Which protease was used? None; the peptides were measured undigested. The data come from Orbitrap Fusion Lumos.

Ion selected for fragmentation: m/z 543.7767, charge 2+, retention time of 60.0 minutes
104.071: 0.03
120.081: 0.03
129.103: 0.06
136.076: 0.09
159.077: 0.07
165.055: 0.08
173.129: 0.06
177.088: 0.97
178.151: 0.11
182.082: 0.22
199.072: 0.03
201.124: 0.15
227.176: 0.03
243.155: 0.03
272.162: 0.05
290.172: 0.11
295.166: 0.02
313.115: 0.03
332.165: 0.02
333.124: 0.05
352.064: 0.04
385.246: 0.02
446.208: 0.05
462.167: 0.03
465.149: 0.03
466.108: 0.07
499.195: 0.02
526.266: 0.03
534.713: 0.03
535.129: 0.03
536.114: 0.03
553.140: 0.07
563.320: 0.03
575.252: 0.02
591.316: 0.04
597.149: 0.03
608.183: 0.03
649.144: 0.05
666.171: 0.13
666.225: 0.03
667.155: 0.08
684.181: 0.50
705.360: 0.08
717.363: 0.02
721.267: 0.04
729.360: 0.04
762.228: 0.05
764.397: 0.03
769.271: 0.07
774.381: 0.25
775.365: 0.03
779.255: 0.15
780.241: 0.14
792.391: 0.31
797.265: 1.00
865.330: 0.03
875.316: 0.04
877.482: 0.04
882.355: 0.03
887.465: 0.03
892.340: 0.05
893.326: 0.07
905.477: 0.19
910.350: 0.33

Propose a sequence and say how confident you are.
* KIDSFNSLY, 98%

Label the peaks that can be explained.
120.081 immonium F; 136.076 immonium Y; 182.082 y1; 295.166 y2; 563.320 a5; 591.316 b5; 705.360 b6; 764.397 a7; 774.381 b7-H2O; 775.365 b7-NH3; 792.391 b7; 877.482 a8; 887.465 b8-H2O; 905.477 b8

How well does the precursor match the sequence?
By calculation the m/z is 543.7769, which means an error of -0.4 ppm.